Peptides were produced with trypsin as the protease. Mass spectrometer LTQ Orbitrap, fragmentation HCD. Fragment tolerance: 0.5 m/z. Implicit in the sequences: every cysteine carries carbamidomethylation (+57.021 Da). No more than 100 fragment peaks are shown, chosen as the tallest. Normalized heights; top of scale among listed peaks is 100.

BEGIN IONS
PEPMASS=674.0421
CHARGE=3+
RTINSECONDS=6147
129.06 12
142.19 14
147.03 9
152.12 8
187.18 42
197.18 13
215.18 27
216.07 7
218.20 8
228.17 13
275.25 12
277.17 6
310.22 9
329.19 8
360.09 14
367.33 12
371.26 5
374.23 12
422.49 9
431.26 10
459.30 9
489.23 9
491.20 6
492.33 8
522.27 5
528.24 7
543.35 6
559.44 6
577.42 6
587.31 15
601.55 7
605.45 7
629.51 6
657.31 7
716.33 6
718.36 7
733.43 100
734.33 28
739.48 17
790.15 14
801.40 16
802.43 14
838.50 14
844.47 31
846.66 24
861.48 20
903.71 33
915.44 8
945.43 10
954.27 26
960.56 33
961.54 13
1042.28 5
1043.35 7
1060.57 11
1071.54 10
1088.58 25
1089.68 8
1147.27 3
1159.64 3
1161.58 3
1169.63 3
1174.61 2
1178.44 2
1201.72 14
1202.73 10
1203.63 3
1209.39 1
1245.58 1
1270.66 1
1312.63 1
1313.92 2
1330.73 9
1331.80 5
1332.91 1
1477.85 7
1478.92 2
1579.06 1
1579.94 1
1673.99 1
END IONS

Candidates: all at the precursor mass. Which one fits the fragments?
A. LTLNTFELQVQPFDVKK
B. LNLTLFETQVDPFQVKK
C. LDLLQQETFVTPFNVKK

A fits best.

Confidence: almost certain
Fragment matches: 147.03 is y1 | 275.25 is y2 | 374.23 is y3 | 489.23 is y4 | 733.43 is y6 | 367.33 is y6²⁺ | 861.48 is y7 | 431.26 is y7²⁺ | 960.56 is y8 | 1088.58 is y9 | 1201.72 is y10 | 601.55 is y10²⁺ | 1330.73 is y11 | 1477.85 is y12 | 739.48 is y12²⁺ | 790.15 is y13²⁺ | 903.71 is y15²⁺ | 954.27 is y16²⁺ | 215.18 is b2 | 543.35 is b5 | 1060.57 is b9 | 1159.64 is b10 | 129.06 is y1-H2O | 716.33 is y6-NH3 | 844.47 is y7-NH3 | 1071.54 is y9-NH3 | 197.18 is b2-H2O | 310.22 is b3-H2O | 801.40 is b7-H2O | 915.44 is b8-NH3 | 1270.66 is b11-NH3 | 187.18 is a2 | 734.33 is y6 13C | 961.54 is y8 13C | 1089.68 is y9 13C | 1202.73 is y10 13C | 1331.80 is y11 13C | 1478.92 is y12 13C